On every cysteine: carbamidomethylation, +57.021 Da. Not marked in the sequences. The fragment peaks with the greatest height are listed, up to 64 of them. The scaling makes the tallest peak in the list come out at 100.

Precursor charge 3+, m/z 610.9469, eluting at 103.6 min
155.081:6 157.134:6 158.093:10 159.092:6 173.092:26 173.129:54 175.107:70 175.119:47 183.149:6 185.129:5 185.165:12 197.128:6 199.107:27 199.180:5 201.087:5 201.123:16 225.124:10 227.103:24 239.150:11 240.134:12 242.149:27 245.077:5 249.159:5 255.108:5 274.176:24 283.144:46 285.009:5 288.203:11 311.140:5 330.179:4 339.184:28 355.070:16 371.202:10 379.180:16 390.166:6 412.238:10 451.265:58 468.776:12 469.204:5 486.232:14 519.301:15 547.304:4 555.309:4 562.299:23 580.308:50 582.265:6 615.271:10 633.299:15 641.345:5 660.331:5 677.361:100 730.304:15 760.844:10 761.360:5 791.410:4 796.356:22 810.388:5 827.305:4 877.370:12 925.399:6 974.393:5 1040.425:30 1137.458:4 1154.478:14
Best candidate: YFDRVDEN[Deamidated]NPEYLR (confidence 98%)
Calculated mass: 1829.8220 Da
Bonds covered: 10 of 13
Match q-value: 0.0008
Source protein: Alpha-adducin (Add1, Q9QYC0)
Position in protein: 24-37
Protein's organism: Mus musculus
Fragment annotation:
ion	m/z
y1-NH3	158.093
y1	175.119
internal PE-CO	199.107
internal PE	227.103
internal DE	245.077
a2	283.144
y2	288.203
b2	311.140
y5-H2O++	330.179
y5++	339.184
internal DRV	371.202
b6-NH3++	390.166
y3	451.265
internal DRVD	486.232
y4-H2O	562.299
y4	580.308
b4	582.265
y5-NH3	660.331
y5	677.361
y12++	760.844
y6	791.410
b6	796.356
b7	925.399
b8	1040.425
b9-NH3	1137.458
b9	1154.478

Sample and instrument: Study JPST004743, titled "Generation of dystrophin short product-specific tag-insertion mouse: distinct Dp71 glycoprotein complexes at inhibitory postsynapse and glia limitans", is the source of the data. Source organism: Mus musculus. Anti-HA immunoprecipitation of Dp71 complexes from adult mouse brain tissue; LC-MS/MS on a Q Exactive. Protein cleavage by trypsin. Which instrument and fragmentation? Q Exactive and HCD.